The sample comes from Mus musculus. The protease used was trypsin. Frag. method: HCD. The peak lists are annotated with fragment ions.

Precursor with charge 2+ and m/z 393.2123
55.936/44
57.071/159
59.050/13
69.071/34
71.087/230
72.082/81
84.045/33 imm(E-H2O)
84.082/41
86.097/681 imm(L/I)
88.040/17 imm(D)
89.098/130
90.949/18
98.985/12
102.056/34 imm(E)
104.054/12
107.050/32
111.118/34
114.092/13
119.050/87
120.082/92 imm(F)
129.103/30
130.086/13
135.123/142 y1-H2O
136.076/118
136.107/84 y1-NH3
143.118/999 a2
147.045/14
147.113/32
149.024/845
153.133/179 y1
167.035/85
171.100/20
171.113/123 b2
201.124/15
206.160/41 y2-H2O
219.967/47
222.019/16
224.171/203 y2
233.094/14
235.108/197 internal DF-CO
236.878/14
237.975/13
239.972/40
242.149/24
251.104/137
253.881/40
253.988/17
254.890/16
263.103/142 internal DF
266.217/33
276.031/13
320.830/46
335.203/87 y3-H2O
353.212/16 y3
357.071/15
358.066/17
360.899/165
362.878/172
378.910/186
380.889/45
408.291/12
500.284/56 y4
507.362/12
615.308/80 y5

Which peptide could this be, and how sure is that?
GLDFEAK[Label:13C(6)], probability 99%